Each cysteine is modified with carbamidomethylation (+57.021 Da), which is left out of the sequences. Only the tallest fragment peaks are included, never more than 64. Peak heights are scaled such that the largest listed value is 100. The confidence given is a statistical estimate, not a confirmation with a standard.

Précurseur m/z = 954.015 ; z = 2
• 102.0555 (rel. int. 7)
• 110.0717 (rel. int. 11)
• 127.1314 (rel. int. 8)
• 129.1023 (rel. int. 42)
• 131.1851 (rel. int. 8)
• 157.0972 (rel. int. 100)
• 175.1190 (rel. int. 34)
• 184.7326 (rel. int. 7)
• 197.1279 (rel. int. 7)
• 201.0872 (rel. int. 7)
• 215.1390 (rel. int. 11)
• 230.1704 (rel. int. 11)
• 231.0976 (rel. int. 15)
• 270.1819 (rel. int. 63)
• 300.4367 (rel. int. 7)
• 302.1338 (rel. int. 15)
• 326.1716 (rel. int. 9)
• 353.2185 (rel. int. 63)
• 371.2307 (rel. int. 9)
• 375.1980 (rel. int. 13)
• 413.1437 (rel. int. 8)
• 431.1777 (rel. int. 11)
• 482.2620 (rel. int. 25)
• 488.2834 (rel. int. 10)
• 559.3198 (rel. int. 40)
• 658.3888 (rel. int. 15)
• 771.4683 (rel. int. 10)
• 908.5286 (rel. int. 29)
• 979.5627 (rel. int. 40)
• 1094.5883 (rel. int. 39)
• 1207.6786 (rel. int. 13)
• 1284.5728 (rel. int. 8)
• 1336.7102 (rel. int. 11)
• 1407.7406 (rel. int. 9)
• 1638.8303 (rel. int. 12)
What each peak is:
175.12: y1+
375.20: y3+
488.28: y4+
559.32: y5+
658.39: y6+
771.47: y7+
908.53: y8+
979.56: y9+
1094.59: y10+
1207.68: y11+
1336.71: y12+
1407.74: y13+
157.10: b1+
270.18: b2+
371.23: b3+
353.22: b3-H2O+
482.26: b4-H2O+
129.10: a1+
197.13: int. LT-H2O
201.09: int. EA
215.14: int. LT
231.10: int. TE
302.13: int. TEA
431.18: int. TEAE
102.06: imm. E
110.07: imm. H
Ranking:
* [+43.0058]-ILTEAEIDAHLVALAER (0.99)
Mods: carbamylation on the N-terminus; Matched intensity: 89%; Bonds covered: 15 of 16; Protein match: Proteasome subunit alpha type-6 (PSMA6, P60900); Position in protein: 229-245; Protein's organism: Homo sapiens; Residues whose order the peaks leave open: A15-E16

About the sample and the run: Sample from Homo sapiens. Conditions of this sample: strain: U1810; material: lung cancer cell line cells; time: 32 h after transfection; method: TMT-10plex, HiRIEF, Q Exactive. Enzyme: trypsin. Frag. method: HCD.